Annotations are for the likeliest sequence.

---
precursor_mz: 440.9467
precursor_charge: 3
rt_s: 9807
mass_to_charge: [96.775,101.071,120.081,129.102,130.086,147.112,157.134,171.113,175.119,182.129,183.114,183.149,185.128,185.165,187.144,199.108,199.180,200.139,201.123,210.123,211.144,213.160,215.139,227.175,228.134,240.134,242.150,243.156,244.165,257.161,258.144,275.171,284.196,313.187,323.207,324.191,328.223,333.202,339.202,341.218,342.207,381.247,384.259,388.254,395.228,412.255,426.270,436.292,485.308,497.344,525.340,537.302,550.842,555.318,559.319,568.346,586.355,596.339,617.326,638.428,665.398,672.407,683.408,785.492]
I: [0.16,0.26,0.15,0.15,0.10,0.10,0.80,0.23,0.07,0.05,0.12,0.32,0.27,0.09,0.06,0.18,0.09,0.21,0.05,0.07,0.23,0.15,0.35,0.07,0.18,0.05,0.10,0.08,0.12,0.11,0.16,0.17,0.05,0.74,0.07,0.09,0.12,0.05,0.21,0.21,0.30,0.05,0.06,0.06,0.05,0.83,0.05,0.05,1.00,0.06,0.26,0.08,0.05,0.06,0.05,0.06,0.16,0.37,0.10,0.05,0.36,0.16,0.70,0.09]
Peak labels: 101.07 -> Q immonium | 129.10 -> y1-H2O | 130.09 -> y1-NH3 | 147.11 -> y1 | 157.13 -> a2 | 171.11 -> internal-PT-CO | 183.15 -> internal-IP-CO | 185.13 -> b2 | 185.17 -> internal-VL-CO | 199.11 -> internal-PT | 199.18 -> internal-LI-CO | 200.14 -> internal-QV-CO | 211.14 -> internal-IP | 213.16 -> internal-VL | 227.18 -> internal-LI | 228.13 -> internal-QV | 242.15 -> internal-IQ | 243.16 -> y4^2+ | 257.16 -> y2-H2O | 258.14 -> y2-NH3 | 275.17 -> y2 | 313.19 -> b3 | 333.20 -> y6-H2O^2+ | 339.20 -> internal-PLQ | 341.22 -> internal-IQV | 342.21 -> y6^2+ | 384.26 -> a4 | 388.25 -> y3 | 395.23 -> b4-NH3 | 412.26 -> b4 | 485.31 -> y4 | 497.34 -> a5 | 525.34 -> b5 | 537.30 -> internal-PTPLQ | 568.35 -> y5-H2O | 586.36 -> y5 | 638.43 -> b6 | 665.40 -> y6-H2O | 683.41 -> y6
Assignment: AIQVLIPTPLQK
Posterior probability: 0.99
Chemical formula: C62H109N15O16 | Monoisotopic mass: 1319.8177 Da | Error: +0.5 ppm | Share of listed intensity explained: 78% | Bonds covered: 10 of 11 | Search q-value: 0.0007 | Order taken from the database: A1-I2

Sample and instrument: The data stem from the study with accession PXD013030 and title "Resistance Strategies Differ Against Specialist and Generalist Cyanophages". Sample details: organism: Synechococcus; treatment: cyanophage infection. The peptides come from proteins digested with trypsin. These are HCD spectra acquired on Q Exactive.